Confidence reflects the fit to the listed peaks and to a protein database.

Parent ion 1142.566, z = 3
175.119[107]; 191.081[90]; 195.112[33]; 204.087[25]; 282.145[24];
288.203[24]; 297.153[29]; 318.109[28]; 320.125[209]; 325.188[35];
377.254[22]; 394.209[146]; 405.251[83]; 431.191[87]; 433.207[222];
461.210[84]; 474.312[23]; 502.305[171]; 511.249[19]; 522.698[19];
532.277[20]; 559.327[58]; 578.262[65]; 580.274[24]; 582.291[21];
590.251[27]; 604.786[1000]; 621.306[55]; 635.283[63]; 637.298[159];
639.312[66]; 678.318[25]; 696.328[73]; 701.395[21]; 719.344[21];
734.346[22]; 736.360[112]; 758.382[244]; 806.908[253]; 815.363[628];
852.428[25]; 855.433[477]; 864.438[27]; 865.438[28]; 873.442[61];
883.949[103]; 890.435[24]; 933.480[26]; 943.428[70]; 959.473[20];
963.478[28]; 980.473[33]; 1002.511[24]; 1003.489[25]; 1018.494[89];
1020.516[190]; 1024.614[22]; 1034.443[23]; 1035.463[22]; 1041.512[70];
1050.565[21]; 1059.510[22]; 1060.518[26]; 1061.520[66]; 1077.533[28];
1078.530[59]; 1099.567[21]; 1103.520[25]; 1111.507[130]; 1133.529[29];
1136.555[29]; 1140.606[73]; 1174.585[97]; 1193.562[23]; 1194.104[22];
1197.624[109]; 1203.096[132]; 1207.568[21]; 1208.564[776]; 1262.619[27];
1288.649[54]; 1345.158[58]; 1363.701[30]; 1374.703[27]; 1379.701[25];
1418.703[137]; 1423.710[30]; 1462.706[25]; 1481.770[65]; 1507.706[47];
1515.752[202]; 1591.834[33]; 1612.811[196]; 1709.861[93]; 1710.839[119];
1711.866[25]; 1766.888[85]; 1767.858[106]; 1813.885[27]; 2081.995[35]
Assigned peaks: y1 = 175.119, internal PP = 195.112, internal PAQ = 297.153, internal PPAQ = 394.209, internal PPPL = 405.251, y5 = 461.210, internal PPPPL = 502.305, b9++ = 532.277, y6 = 590.251, y13++ = 604.786, y16++ = 758.382, y17++ = 806.908, y9 = 815.363, y18++ = 855.433, y19++ = 883.949, y10 = 943.428, y22-H2O++ = 1003.489, y12 = 1111.507, b24-H2O++ = 1197.624, y13 = 1208.564, b28-NH3++ = 1374.703, y15 = 1418.703, y16 = 1515.752, y17 = 1612.811, y18 = 1709.861, y19 = 1766.888
Best hit: MSWLFGVNKGPKGEGAGPPPPLPPAQPGAEGGGDR
Confidence in the match: 0.90
Modified residues: none; Theoretical neutral mass: 3424.6986 Da; Observed mass: 3424.676 Da

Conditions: The sample material stems from Homo sapiens. Conditions of this sample: run type: fraction series; strain: Jurkat; material: cell lysate; extract: ubiquitinated peptides (COFRADIC enrichment); method: Q Exactive. Proteolytic enzyme: trypsin. Dissociation method: HCD.